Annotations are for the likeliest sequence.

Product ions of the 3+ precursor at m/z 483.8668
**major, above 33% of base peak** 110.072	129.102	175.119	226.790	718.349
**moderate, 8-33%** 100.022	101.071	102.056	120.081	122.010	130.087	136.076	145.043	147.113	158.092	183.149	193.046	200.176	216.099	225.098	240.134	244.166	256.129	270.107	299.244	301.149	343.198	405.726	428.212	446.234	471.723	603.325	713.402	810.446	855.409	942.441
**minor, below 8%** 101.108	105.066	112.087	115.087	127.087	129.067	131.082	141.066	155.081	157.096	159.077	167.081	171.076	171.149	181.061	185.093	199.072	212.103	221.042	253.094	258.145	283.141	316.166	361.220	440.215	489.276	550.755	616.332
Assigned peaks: 175.12 (y1 +R) | 361.22 (y3 +SV) | 489.28 (y4 +Q) | 603.33 (y5 +N) | 718.35 (y6 +D) | 855.41 (y7 +H) | 428.21 (y7 2+) | 942.44 (y8 +S) | 471.72 (y8 2+) | 550.76 (y10 2+ +SA) | 221.04 (b2 +AC[+45.9877]) | 158.09 (y1-NH3) | 193.05 (a2) | 101.07 (immonium Q) | 102.06 (immonium E) | 110.07 (immonium H) | 112.09 (immonium R-NH3)
Rank 1: AC[+45.9877]ESASHDNQSVR [secure]
Modified residues: methylthio (MMTS) blocking on C2 | Chemical formula: C54H88N20O23S2 | Theoretical neutral mass: 1448.5773 Da | Intensity explained: 34% | Bonds covered: 9 of 12 | Protein's organism: Homo sapiens | Observed mass: 1448.579 Da | Residues the ladder does not order: A1-C2, S4-A5, S11-V12

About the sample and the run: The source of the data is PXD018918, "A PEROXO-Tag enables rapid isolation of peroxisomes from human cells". Sample species: Homo sapiens. The enzyme used for digestion was trypsin. Which instrument? Q Exactive HF-X.